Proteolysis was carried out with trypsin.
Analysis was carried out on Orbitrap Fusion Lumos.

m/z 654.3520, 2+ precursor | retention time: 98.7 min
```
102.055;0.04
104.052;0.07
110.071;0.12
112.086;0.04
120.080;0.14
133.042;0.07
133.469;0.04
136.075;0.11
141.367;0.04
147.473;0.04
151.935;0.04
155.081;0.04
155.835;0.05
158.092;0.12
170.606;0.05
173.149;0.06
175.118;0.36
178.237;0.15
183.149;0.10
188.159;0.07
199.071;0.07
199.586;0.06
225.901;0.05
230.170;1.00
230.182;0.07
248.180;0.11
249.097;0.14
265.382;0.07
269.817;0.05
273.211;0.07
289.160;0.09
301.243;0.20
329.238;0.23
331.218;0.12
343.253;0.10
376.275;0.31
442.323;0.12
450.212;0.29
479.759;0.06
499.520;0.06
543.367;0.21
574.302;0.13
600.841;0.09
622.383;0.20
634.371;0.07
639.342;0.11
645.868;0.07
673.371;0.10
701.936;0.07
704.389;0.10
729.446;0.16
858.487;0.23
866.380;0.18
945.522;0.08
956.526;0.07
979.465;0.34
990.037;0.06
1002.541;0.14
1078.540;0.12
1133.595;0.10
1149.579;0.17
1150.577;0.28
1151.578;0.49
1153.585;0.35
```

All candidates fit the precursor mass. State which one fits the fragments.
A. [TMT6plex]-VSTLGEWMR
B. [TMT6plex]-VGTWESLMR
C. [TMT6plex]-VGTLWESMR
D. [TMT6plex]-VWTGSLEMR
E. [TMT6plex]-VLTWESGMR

E, [TMT6plex]-VLTWESGMR. Totals of matched b and y ions: 5 for A, 5 for B, 5 for C, 5 for D and 12 for E.

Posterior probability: 99%
Peaks accounted for:
102.055	immonium E
104.052	immonium M
112.086	immonium R-17
158.092	y1-17
175.118	y1
230.170	intact tag
301.243	a1
329.238	b1
442.323	b2
450.212	y4
543.367	b3
729.446	b4
858.487	b5
866.380	y7
945.522	b6
979.465	y8
1002.541	b7
1133.595	b8